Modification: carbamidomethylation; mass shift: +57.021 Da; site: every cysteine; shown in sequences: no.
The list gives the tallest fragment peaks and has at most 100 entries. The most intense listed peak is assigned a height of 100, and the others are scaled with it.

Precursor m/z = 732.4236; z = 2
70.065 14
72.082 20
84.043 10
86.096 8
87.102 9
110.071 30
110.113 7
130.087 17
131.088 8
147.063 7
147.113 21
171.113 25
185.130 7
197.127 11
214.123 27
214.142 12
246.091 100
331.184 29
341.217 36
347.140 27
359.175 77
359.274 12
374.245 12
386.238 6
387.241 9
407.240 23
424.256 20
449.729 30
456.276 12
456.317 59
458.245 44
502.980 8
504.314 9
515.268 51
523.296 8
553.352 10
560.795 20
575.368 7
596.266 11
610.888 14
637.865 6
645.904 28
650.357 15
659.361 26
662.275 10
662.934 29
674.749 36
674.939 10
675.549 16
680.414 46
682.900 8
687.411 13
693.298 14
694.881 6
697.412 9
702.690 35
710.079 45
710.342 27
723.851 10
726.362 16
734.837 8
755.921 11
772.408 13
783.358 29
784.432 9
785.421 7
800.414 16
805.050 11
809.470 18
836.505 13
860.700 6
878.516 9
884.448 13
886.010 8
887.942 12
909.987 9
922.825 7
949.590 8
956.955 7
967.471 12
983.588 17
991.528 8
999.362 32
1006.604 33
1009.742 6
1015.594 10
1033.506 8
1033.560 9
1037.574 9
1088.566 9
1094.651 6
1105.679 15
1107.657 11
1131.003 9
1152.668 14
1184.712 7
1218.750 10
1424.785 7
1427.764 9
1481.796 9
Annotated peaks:
y1	147.113
y4	456.317
y6	680.414
y8	836.505
y9	949.590
y10	1006.604
y11	1105.679
y12	1218.750
b2	246.091
b3	359.175
b4	458.245
b5	515.268
b8	784.432
b13^2	659.361
y1-NH3	130.087
b13-H2O^2	650.357
a3	331.184
internal-ALVG	341.217
immonium P	70.065
immonium V	72.082
immonium L/I	86.096
immonium H	110.071
Suggested sequence: (carb)-MALVGLGVSHPVLK, probability 90%
Modified residues: carbamylation on the N-terminus | Precursor error: -0.2 ppm | Bond coverage: 8 of 13 | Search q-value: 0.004 | Observed mass: 1462.833 Da | Order not fixed by the main ion series: M1-A2, G7-V8, S9-H10, P11-L13

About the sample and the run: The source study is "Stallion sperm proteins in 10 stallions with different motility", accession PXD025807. The sample derives from Equus caballus. Experimental condition: material: spermatozoa; method: reversed-phase UHPLC, positive ESI, Q-TOF, auto MS/MS, label-free. Cleavage enzyme: trypsin. How were the ions fragmented? By CID.